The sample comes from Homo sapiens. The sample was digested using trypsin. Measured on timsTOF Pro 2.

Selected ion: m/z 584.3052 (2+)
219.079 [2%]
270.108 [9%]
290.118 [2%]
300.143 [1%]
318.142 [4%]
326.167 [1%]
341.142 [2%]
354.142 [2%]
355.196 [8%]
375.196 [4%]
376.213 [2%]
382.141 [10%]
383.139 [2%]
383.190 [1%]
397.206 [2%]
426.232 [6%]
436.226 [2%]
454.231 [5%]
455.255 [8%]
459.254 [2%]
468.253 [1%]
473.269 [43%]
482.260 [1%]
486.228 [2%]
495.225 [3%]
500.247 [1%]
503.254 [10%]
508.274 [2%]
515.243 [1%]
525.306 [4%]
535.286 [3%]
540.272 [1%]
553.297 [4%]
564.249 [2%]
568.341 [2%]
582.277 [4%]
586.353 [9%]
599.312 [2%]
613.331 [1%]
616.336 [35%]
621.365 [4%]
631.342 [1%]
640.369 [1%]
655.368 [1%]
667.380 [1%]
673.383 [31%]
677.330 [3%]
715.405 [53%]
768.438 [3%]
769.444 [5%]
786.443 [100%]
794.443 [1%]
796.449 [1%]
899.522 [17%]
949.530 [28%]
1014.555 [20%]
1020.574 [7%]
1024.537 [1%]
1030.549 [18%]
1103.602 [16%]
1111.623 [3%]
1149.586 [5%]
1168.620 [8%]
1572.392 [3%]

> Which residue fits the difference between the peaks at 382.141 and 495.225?
Subtraction gives 113.084, which matches the residue mass of leucine or isoleucine (L/I) (113.084).

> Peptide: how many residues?
The peptide is 11 residues long.

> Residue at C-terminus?
The residue is lysine (K).

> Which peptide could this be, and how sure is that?
M[Oxidation]AYLSIPGTAK (very strong, 99%)

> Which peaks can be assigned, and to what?
b2 at 219.08; b3-CH4SO at 318.14; a3 at 354.14; int(SIPG) at 355.20; y4 at 376.21; b3 at 382.14; y5-H2O at 455.26; y5 at 473.27; b4 at 495.23; b5-H2O at 564.25; y6-H2O at 568.34; y6 at 586.35; b6-CH4SO at 631.34; y7-H2O at 655.37; y7 at 673.38; b6-H2O at 677.33; y8-NH3 at 769.44; y9 at 949.53; y10 at 1020.57

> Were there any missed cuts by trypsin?
It has none.

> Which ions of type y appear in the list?
y4, y5, y6, y7, y9 and y10.

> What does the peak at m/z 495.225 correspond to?
The ion b4 accounts for m/z 495.225: the first 4 residues (MAYL), charge 1+.

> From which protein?
Calcium-activated chloride channel regulator 4 (CLCA4, Q14CN2), residues 551 to 561.